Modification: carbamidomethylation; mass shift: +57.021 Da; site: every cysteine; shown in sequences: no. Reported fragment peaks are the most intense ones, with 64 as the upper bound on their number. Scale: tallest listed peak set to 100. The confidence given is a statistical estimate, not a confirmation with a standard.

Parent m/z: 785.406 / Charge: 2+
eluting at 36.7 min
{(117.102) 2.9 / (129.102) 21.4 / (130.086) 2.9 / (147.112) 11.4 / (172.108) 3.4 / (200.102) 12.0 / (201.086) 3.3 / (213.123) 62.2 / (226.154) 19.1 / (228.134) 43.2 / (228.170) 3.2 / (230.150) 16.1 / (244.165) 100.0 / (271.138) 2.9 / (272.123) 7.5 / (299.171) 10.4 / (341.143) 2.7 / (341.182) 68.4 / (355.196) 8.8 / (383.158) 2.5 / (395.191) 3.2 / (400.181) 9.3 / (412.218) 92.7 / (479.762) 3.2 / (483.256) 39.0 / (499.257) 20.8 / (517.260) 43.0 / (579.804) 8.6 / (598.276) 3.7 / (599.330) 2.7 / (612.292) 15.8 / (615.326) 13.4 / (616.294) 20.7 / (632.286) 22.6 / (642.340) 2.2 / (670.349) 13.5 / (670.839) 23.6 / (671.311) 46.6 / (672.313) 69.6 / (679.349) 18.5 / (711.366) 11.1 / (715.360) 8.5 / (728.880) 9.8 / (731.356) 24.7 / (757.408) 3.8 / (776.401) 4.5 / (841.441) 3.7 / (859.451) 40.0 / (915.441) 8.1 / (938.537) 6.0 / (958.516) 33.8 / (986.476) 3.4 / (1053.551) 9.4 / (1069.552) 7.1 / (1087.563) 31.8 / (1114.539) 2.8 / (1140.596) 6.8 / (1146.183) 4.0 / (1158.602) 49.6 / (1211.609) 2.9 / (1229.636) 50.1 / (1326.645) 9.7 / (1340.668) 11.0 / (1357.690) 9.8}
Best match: [+42.0106]-AVQAAEVKVDGSEPK
Conf.: 99%
Other candidates: nothing close
Mods: acetylation on the N-terminus; Calculated monoisotopic mass: 1568.8046 Da; Share of listed intensity explained: 83%; Backbone bonds with an ion: 12 of 14; Protein's organism: Homo sapiens; Residues the ladder does not order: G11-E13
Peak assignments: 147.112 y1, 244.165 y2, 517.260 y5, 632.286 y6, 731.356 y7, 859.451 y8, 958.516 y9, 479.762 y9++, 1087.563 y10, 1158.602 y11, 579.804 y11++, 1229.636 y12, 615.326 y12++, 1357.690 y13, 679.349 y13++, 728.880 y14++, 213.123 b2, 341.182 b3, 412.218 b4, 483.256 b5, 612.292 b6, 711.366 b7, 938.537 b9, 1053.551 b10, 1326.645 b13, 129.102 y1-H2O, 130.086 y1-NH3, 226.154 y2-H2O, 355.196 y3-H2O, 499.257 y5-H2O, 841.441 y8-H2O, 1069.552 y10-H2O, 1140.596 y11-H2O, 1340.668 y13-NH3, 670.349 y13-H2O++, 670.839 y13-NH3++, 395.191 b4-NH3, 776.401 p-H2O++, 172.108 internal-QA-CO, 200.102 internal-QA, 201.086 internal-AE, 228.134 internal-VQ, 228.170 internal-VK, 271.138 internal-QAA, 272.123 internal-AAE, 299.171 internal-VQA, 400.181 internal-QAAE

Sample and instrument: The sample under study is from Homo sapiens. Dissociation method: HCD.